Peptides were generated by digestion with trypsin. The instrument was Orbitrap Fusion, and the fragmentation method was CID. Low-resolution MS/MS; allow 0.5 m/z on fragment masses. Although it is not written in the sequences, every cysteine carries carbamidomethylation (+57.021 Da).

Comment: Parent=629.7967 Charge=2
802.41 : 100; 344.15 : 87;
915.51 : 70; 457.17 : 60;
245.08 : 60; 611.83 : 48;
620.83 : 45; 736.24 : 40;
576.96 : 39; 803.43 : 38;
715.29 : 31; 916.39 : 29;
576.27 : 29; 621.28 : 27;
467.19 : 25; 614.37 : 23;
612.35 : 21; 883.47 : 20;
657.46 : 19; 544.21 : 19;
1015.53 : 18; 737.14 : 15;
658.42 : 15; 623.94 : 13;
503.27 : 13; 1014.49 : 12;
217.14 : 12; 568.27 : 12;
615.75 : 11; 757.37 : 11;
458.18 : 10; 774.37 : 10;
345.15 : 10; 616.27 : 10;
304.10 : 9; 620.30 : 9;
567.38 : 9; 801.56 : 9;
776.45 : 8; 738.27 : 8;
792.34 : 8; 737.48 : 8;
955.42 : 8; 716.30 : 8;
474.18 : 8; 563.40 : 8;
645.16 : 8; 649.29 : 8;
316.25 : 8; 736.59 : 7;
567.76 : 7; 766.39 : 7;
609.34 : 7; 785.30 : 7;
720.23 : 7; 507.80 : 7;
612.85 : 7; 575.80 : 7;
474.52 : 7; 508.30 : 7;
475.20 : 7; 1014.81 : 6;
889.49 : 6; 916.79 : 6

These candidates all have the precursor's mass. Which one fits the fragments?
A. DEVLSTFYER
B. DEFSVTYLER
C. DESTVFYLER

Choice A, DEVLSTFYER.

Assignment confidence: confident
Fragment ions: a2+ at 217.14, b2+ at 245.08, y2+ at 304.10, a3+ at 316.25, b3+ at 344.15, b4+ at 457.17, b4+ 13C at 458.18, y3+ at 467.19, y8++ at 507.80, b5+ at 544.21, y4+ at 614.37, precursor-H2O++ at 620.83, b6+ at 645.16, y5+ at 715.29, y5+ 13C at 716.30, b7-H2O+ at 774.37, y6-NH3+ at 785.30, b7+ at 792.34, y6+ at 802.41, y6+ 13C at 803.43, y7+ at 915.51, y7+ 13C at 916.39, b8+ at 955.42, y8+ at 1014.49